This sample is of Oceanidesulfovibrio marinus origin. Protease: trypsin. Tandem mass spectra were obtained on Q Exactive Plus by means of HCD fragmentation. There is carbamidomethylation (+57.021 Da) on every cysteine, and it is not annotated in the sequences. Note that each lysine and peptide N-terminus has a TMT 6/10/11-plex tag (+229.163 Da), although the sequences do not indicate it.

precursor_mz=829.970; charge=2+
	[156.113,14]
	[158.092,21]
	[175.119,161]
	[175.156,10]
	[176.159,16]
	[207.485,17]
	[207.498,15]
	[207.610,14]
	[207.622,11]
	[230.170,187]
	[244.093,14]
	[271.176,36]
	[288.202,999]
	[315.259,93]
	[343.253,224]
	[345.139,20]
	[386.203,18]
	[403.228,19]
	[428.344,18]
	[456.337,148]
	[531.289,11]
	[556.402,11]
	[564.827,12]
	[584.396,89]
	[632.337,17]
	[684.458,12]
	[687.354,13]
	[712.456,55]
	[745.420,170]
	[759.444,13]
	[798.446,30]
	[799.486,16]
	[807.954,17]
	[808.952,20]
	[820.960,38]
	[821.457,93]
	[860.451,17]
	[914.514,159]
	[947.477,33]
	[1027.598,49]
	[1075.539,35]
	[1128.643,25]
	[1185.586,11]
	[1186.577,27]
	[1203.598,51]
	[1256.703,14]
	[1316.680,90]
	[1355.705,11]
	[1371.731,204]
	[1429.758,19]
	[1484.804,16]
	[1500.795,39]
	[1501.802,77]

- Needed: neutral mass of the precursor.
  1657.925 Da, calculated as (m/z − 1.00728) × 2.

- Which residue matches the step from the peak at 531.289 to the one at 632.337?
  A gap of 101.048 fits threonine (T), residue mass 101.048.

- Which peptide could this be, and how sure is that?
  - LLQQSDLTQDLR (confidence 99%)

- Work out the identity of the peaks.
    175.119 y1 +R
  288.202 y2 +L
  403.228 y3 +D
  531.289 y4 +Q
  632.337 y5 +T
  745.420 y6 +L
  860.451 y7 +D
  947.477 y8 +S
  1075.539 y9 +Q
  1203.598 y10 +Q
  1316.680 y11 +L
  343.253 b1 +L
  456.337 b2 +L
  584.396 b3 +Q
  712.456 b4 +Q
  799.486 b5 +S
  914.514 b6 +D
  1027.598 b7 +L
  1128.643 b8 +T
  1256.703 b9 +Q
  1371.731 b10 +D
  1484.804 b11 +L
  158.092 y1-NH3
  271.176 y2-NH3
  386.203 y3-NH3
  1185.586 y10-H2O
  1186.577 y10-NH3
  315.259 a1
  428.344 a2
  556.402 a3
  684.458 a4
  820.960 precursor-H2O^2
  821.457 precursor-NH3^2
  244.093 internal QD
  345.139 internal TQD
  230.170 intact tag

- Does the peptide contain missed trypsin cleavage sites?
  Count: 0.

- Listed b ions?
  b1, b2, b3, b4, b5, b6, b7, b8, b9, b10 and b11.